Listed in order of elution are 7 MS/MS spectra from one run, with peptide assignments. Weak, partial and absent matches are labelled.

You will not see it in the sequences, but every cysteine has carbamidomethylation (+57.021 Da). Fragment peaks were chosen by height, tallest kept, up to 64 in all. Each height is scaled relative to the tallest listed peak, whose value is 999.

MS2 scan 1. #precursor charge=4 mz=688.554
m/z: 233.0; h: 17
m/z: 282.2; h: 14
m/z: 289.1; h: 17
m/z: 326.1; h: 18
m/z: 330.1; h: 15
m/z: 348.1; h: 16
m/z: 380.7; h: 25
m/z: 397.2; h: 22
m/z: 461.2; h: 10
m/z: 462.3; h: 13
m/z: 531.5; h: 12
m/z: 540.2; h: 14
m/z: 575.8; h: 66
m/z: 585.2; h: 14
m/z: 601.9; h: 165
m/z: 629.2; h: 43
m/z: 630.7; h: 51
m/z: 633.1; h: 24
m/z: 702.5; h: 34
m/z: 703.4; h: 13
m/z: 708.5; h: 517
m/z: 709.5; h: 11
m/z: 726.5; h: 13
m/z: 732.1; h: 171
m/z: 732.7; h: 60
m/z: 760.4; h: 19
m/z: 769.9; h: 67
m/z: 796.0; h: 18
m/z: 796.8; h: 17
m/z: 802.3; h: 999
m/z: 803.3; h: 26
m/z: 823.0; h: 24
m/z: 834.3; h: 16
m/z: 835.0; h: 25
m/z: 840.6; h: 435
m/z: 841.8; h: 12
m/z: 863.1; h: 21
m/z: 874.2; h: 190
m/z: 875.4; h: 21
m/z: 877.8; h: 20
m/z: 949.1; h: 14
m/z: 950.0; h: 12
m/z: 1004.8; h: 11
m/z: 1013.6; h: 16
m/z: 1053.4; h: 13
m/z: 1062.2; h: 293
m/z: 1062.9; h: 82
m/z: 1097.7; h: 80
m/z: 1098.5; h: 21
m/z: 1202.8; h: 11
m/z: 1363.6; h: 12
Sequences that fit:
* MTDPLAPEGDNRVWYMDGYHNNR [confident, 99%]
Chemical formula: C118H171N35O38S2
Measured neutral mass: 2750.187 Da
Termini: one end was not made by the enzyme
Order not shown by the fragments: P7-E8, G9-D10, N11-D17, G18-R23
Peak assignments: 802.3 -> y20(3+); 708.5 -> y17(3+); 840.6 -> y21(3+); 1062.2 -> y17(2+); 874.2 -> y22(3+); 732.1 -> y18(3+); 1097.7 -> y18(2+) or b19-H2O(2+); 769.9 -> y19(3+); 575.8 -> y13(3+); 629.2 -> b6; 380.7 -> y6(2+); 633.1 -> y15(3+); 863.1 -> y13(2+)

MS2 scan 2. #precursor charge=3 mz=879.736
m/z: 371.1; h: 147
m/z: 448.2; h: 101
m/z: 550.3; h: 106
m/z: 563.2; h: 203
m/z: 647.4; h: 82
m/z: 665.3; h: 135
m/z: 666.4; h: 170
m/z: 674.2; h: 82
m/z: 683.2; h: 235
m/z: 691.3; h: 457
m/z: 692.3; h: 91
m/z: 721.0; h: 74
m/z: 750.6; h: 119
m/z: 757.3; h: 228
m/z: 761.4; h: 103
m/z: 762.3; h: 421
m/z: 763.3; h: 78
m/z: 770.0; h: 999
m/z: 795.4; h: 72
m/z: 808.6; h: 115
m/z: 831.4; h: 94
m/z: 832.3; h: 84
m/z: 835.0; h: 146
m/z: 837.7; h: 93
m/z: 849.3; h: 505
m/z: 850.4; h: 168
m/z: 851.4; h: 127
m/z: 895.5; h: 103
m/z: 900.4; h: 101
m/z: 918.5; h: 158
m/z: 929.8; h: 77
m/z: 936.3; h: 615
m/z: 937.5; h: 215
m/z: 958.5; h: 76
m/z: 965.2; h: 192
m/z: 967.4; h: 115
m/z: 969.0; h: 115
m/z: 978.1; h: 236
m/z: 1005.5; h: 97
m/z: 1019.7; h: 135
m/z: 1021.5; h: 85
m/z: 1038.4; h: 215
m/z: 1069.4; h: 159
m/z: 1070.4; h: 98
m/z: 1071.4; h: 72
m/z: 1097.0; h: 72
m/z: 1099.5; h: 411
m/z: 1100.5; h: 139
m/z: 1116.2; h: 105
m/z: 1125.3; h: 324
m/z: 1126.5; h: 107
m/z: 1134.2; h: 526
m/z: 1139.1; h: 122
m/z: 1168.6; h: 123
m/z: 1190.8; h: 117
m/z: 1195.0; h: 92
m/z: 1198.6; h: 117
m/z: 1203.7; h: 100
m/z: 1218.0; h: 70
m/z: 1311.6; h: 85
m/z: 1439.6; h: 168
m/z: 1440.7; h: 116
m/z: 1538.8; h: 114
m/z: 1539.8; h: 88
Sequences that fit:
* TGVLPTNPEESWQVYSSAQDSEGR [confident, 99%]
Chemical formula: C112H169N31O43
Measured neutral mass: 2636.186 Da
Termini: one end was not made by the enzyme
Order not shown by the fragments: T1-V3, P5-N7, P8-E10, G23-R24
Peak assignments: 770.0 -> b14(2+); 936.3 -> y9; 1134.2 -> y20(2+); 849.3 -> y8; 691.3 -> y6; 762.3 -> y7; 1099.5 -> y10; 978.1 -> y17(2+); 683.2 -> b7; 757.3 -> y13(2+); 1038.4 -> b10; 937.5 -> y9 isotope; 563.2 -> y5; 850.4 -> y8 isotope; 1439.6 -> b13; 371.1 -> b4; 1100.5 -> y10 isotope; 665.3 -> b7-H2O; 1139.1 -> b21(2+); 1190.8 -> y21(2+); 1198.6 -> y11; 1440.7 -> b13 isotope; 969.0 -> y17-H2O(2+); 1538.8 -> b14; 550.3 -> y10(2+); 448.2 -> y4; 1203.7 -> b22(2+); 692.3 -> y6 isotope; 1539.8 -> b14 isotope; 1311.6 -> b12; 1021.5 -> b10-NH3; 674.2 -> y6-NH3; 647.4 -> b12-H2O(2+)

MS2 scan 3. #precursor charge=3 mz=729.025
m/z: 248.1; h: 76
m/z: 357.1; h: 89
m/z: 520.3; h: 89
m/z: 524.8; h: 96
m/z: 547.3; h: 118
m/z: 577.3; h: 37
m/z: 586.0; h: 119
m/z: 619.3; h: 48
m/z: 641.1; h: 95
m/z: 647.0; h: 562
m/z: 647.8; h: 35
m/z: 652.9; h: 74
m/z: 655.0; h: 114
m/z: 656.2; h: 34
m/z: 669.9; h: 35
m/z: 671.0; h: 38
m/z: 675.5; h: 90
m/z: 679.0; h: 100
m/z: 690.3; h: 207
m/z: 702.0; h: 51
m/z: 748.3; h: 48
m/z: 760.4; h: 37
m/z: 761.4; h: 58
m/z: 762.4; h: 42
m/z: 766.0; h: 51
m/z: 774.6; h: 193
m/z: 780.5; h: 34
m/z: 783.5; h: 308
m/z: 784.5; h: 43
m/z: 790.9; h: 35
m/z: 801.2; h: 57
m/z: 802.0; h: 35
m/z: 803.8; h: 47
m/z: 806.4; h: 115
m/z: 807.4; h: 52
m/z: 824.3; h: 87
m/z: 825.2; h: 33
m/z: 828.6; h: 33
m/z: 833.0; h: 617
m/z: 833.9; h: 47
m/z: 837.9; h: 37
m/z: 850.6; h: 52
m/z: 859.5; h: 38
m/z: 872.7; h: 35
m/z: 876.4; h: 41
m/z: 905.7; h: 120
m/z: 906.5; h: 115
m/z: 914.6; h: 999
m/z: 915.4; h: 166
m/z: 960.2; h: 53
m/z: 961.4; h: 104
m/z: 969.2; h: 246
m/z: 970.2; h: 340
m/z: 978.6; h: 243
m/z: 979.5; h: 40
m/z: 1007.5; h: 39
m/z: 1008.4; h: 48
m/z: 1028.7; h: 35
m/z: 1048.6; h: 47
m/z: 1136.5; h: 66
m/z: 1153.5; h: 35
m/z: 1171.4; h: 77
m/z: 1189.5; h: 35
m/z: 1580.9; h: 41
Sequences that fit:
* DLQYVEKMENQMKGLETK isolated at M+1 [confident, 99%]
Chemical formula: C93H154N24O32S2
Source protein: Noelin (Olfm1, O88998)
Measured neutral mass: 2184.053 Da (M+1 peak)
Order not shown by the fragments: D1-L2, N10-Q11, G14-E16, T17-K18
Peak assignments: 914.6 -> y15(2+); 833.0 -> y14(2+); 783.5 -> y13(2+); 969.2 -> b16(2+); 978.6 -> y16(2+); 690.3 -> b11(2+); 774.6 -> y13-H2O(2+); 905.7 -> y15-H2O(2+); 547.3 -> y5; 806.4 -> y7; 655.0 -> y11(2+); 524.8 -> y9(2+); 675.5 -> y6; 357.1 -> b3; 520.3 -> b4; 248.1 -> y2; 1136.5 -> b9; 807.4 -> y7 isotope; 619.3 -> b5; 748.3 -> b6; 1048.6 -> y9; 876.4 -> b7; 1007.5 -> b8; 859.5 -> b7-NH3

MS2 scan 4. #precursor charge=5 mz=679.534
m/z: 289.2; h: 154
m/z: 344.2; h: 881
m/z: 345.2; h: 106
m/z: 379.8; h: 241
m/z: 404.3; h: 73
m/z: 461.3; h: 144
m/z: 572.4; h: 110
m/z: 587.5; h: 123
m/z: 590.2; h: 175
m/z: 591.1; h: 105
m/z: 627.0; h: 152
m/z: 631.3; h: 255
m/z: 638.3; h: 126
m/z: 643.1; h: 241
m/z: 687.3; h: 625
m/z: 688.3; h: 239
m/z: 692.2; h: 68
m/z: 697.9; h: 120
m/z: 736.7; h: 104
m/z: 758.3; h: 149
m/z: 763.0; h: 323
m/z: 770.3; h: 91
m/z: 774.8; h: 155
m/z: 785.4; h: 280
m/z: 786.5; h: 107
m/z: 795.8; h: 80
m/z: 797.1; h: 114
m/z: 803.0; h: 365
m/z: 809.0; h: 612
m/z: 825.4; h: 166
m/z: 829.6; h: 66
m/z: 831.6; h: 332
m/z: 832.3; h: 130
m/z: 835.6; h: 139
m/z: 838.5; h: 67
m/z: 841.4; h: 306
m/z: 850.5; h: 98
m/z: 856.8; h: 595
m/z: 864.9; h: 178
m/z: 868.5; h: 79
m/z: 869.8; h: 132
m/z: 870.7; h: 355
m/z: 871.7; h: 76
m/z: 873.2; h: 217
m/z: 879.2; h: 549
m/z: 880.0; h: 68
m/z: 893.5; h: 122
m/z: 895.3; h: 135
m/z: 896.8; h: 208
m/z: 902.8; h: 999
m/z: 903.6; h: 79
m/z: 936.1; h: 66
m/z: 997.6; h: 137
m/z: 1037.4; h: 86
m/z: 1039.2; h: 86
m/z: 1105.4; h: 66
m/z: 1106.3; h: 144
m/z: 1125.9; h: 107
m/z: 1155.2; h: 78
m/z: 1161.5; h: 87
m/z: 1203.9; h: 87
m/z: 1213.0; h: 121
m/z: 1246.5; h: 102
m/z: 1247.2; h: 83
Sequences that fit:
* LTGISDPVTVKTSGSRFGSWMTDPLAPEGDNR isolated at M+2 [confident, 99%]
Chemical formula: C146H231N41O50S
Measured neutral mass: 3392.634 Da (M+2 peak)
Order not shown by the fragments: L1-D6, P7-V8, T9-S19, M21-T22, N31-R32
Peak assignments: 902.8 -> b18(2+) or b26(3+); 344.2 -> y6(2+); 687.3 -> y6; 809.0 -> b23(3+); 879.2 -> b25(3+); 870.7 -> y24(3+); 841.4 -> b24(3+); 631.3 -> b19(3+); 379.8 -> y7(2+); 688.3 -> y6 isotope; 590.2 -> y5; 289.2 -> y2; 758.3 -> y7; 461.3 -> y4; 587.5 -> b6; 893.5 -> b18-H2O(2+); 1213.0 -> b23(2+); 1039.2 -> b20(2+); 1155.2 -> b22(2+); 404.3 -> y3; 936.1 -> y26(3+)

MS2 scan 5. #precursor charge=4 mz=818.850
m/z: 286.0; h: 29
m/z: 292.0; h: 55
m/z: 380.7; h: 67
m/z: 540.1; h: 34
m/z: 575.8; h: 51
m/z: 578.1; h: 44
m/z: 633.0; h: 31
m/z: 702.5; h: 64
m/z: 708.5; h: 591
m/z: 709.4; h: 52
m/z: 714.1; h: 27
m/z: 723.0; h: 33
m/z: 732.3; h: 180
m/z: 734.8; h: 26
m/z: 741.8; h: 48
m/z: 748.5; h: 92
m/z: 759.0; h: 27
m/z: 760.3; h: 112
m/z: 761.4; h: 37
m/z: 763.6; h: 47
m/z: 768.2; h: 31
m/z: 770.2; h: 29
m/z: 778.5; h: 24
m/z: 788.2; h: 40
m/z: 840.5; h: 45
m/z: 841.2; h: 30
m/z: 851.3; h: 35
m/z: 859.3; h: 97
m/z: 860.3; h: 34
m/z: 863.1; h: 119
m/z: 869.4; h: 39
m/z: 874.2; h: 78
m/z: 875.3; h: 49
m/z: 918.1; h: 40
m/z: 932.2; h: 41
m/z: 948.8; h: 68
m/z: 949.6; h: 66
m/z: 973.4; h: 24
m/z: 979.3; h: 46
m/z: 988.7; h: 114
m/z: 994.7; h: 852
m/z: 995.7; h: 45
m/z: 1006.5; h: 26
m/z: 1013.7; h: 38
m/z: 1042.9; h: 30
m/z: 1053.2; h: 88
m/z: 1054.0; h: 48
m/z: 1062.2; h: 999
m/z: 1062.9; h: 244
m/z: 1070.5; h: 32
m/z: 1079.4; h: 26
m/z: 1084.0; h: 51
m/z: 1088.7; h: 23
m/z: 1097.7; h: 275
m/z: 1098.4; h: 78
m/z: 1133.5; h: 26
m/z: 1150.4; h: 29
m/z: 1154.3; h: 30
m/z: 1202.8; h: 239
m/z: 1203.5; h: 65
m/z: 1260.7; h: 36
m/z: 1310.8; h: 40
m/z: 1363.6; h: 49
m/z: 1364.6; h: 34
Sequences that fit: none found
Measured neutral mass: 3271.371 Da

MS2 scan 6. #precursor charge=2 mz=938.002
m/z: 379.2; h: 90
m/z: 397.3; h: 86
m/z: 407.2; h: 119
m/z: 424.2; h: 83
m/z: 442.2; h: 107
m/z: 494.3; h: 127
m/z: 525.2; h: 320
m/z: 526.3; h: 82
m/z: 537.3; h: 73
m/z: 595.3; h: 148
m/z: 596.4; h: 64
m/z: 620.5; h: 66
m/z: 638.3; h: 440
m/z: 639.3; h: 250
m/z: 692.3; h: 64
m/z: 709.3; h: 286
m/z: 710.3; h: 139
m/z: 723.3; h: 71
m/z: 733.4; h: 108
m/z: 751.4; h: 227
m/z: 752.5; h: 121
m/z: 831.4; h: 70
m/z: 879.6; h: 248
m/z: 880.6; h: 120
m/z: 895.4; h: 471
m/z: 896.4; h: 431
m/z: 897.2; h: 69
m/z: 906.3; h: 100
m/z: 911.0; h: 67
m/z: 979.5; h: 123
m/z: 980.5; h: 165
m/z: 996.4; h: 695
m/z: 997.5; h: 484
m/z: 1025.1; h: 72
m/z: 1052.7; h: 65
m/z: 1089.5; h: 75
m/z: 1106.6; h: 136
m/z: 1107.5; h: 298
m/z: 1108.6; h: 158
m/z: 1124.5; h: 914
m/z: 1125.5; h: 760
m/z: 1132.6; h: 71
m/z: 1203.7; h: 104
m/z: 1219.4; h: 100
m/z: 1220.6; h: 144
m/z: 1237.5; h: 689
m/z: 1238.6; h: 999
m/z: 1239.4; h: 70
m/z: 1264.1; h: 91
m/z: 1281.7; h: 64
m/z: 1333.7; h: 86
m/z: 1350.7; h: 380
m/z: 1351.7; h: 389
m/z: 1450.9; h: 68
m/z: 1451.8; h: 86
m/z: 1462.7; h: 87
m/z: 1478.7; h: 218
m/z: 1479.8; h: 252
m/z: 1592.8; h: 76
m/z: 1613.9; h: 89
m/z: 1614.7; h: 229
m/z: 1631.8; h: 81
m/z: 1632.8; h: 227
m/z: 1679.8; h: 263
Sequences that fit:
* PVSLQILQTWNTSYPK [confident, 99%]
Chemical formula: C87H135N21O25
Measured neutral mass: 1873.989 Da
Termini: one end was not made by the enzyme
Order not shown by the fragments: P1-L4, P15-K16
Peak assignments: 1124.5 -> y9; 1125.5 -> y9 isotope; 996.4 -> y8; 1237.5 -> y10; 997.5 -> y8 isotope; 895.4 -> y7; 638.3 -> b6; 1351.7 -> y11 isotope; 1350.7 -> y11; 525.2 -> b5; 1107.5 -> y9-NH3; 709.3 -> y6; 1479.8 -> y12 isotope; 879.6 -> b8; 1614.7 -> b14-NH3; 751.4 -> b7; 1478.7 -> y12; 980.5 -> b9; 1108.6 -> y9-NH3 isotope; 595.3 -> y5; 710.3 -> y6 isotope; 1106.6 -> y9-H2O; 494.3 -> y4; 752.5 -> b7 isotope; 880.6 -> b8 isotope; 407.2 -> y3; 733.4 -> b7-H2O; 379.2 -> b4-H2O; 1613.9 -> b14-H2O; 397.3 -> b4; 1333.7 -> y11-NH3; 526.3 -> b5 isotope; 1631.8 -> b14; 723.3 -> a7; 1450.9 -> b13-H2O; 596.4 -> y5 isotope; 692.3 -> y6-NH3

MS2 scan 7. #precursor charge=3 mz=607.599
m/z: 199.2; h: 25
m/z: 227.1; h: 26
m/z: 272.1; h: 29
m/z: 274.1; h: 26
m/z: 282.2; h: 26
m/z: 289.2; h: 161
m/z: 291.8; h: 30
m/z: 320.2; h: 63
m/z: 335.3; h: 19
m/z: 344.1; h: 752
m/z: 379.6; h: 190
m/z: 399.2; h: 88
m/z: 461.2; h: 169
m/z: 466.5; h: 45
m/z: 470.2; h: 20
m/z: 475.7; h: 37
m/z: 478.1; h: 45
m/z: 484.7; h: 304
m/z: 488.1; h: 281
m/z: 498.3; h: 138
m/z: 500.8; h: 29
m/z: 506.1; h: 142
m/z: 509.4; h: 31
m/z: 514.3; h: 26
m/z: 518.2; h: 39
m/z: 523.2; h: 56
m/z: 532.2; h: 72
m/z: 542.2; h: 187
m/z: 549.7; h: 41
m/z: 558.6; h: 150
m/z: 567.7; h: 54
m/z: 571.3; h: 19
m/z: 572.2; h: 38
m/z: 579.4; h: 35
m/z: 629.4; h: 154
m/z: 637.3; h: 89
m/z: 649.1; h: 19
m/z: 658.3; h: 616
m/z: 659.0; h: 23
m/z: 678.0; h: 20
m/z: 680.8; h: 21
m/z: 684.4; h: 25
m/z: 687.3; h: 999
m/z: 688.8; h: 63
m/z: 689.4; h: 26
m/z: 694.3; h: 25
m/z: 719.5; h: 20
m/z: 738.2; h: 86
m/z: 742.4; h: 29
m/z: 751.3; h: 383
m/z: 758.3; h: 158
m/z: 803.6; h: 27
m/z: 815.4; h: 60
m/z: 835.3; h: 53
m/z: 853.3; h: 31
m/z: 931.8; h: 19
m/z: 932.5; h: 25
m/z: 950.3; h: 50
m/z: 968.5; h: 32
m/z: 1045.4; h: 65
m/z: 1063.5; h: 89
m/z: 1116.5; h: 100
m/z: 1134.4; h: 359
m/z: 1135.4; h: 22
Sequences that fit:
* (+27.99)-FGSWMTDPLAPEGDNR [probable, 90%]
Chemical formula: C79H113N21O27S
Measured neutral mass: 1819.775 Da
Order not shown by the fragments: F1-S3, P11-E12, G13-D14, N15-R16
Peak assignments: 687.3 -> y6; 344.1 -> y6(2+); 658.3 -> y12(2+); 751.3 -> y13(2+); 1134.4 -> b10; 484.7 -> y9(2+); 488.1 -> b4-H2O; 379.6 -> y7(2+); 542.2 -> y10(2+); 461.2 -> y4; 289.2 -> y2; 758.3 -> y7; 558.6 -> b10-H2O(2+); 506.1 -> b4; 1116.5 -> b10-H2O; 637.3 -> b5; 1063.5 -> b9; 738.2 -> b6; 532.2 -> b9(2+); 1045.4 -> b9-H2O; 320.2 -> b3; 567.7 -> b10(2+); 835.3 -> b7-H2O; 950.3 -> b8; 572.2 -> y5-H2O; 968.5 -> y9; 853.3 -> b7; 272.1 -> y2-NH3; 1135.4 -> b10 isotope; 680.8 -> b12(2+)

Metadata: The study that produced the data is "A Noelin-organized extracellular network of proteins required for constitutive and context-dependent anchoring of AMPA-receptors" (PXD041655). Organisms in this study: Mus musculus and Rattus norvegicus. Recorded for this sample: method: Orbitrap Elite, nanoLC-MS/MS, CID top-10, positive; genotype: wild type; treatment: affinity purification with anti-His-tag antibody. Cleaved with trypsin. For these spectra the fragmentation method was CID. The fragment scans are low resolution (about ±0.5 m/z).